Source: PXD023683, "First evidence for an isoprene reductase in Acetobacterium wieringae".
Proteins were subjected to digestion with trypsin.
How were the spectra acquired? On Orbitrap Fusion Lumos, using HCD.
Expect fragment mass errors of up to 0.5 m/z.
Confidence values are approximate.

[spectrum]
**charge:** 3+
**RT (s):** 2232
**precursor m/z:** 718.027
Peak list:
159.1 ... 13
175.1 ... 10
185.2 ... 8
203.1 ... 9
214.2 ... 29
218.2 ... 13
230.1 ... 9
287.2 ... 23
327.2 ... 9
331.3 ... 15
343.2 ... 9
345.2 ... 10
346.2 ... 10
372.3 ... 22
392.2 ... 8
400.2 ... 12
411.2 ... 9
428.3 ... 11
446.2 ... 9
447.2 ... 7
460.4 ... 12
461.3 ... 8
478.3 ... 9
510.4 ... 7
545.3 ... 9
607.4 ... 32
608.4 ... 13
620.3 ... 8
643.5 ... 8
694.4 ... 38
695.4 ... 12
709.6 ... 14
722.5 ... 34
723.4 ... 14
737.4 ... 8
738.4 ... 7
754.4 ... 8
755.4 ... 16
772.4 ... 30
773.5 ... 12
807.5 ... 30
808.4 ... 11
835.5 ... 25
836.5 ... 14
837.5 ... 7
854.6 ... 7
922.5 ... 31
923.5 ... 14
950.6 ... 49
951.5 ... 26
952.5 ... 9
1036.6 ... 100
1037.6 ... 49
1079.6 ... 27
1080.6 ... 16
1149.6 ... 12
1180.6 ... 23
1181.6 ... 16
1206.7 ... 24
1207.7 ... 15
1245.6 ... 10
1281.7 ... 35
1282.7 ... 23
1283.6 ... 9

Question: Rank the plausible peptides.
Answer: {"VNLTTNEVTTEDLDFELAK": "99%"}

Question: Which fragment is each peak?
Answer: 214.2 b2, 218.2 y2, 327.2 b3, 331.3 y3, 428.3 b4, 460.4 y4, 607.4 y5, 608.4 y5 isotope, 643.5 b6, 722.5 y6, 723.4 y6 isotope, 754.4 b7-H2O, 755.4 y13++ or b7-NH3, 772.4 b7, 835.5 y7, 836.5 y7 isotope, 950.6 y8, 951.5 y8 isotope, 1079.6 y9, 1080.6 y9 isotope, 1180.6 y10, 1181.6 y10 isotope, 1281.7 y11, 1282.7 y11 isotope